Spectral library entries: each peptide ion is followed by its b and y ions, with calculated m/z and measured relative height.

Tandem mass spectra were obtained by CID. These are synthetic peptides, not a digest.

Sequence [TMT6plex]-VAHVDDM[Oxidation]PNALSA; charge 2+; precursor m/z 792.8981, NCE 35
> 400.28 (1) b2
> 475.25 (1) y5
> 507.25 (4) b7++
> 537.33 (3) b3
> 555.78 (2) b8++
> 572.30 (7) y6
> 612.80 (23) b9++
> 636.40 (5) b4
> 648.32 (100) b10++
> 704.86 (48) b11++
> 719.34 (4) y7
> 748.37 (26) b12++
> 751.43 (7) b5
> 866.46 (10) b6
> 949.39 (3) y9
> 1013.49 (18) b7

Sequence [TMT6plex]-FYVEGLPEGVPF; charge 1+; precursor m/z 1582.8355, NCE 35
> 540.30 (7) b2
> 639.37 (8) b3
> 645.32 (1) y6
> 768.41 (17) b4
> 825.43 (32) b5
> 938.52 (86) b6
> 1035.57 (1) b7
> 1164.61 (13) b8
> 1221.64 (23) b9
> 1320.70 (100) b10
> 1417.76 (1) b11

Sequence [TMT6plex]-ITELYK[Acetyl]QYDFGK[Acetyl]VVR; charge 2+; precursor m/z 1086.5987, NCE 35
> 343.25 (6) b1
> 373.26 (2) y3
> 444.30 (6) b2
> 543.36 (3) y4
> 573.34 (30) b3
> 574.33 (6) b7++
> 600.38 (7) y5
> 686.43 (27) b4
> 713.38 (1) b9++
> 747.45 (100) y6
> 849.49 (24) b5
> 862.48 (17) y7
> 864.95 (1) y13++
> 900.47 (1) b12++
> 915.48 (1) y14++
> 950.01 (1) b13++
> 999.54 (1) b14++
> 1019.60 (28) b6
> 1025.54 (21) y8
> 1147.66 (22) b7
> 1153.60 (19) y9
> 1310.72 (11) b8
> 1323.71 (27) y10
> 1425.75 (56) b9
> 1486.77 (28) y11
> 1572.81 (5) b10
> 1599.85 (15) y12
> 1629.84 (3) b11
> 1728.90 (6) y13
> 1799.94 (3) b12
> 1829.94 (18) y14
> 1899.01 (3) b13
> 1998.08 (4) b14

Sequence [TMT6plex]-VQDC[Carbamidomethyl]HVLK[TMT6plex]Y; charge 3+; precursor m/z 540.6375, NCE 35
> 329.24 (2) b1
> 376.25 (4) y4++
> 435.21 (100) b5++
> 444.78 (6) y5++
> 457.30 (2) b2
> 484.74 (63) b6++
> 524.79 (45) y6++
> 572.32 (66) b3
> 652.42 (74) y3
> 732.35 (26) b4
> 751.49 (25) y4
> 869.41 (6) b5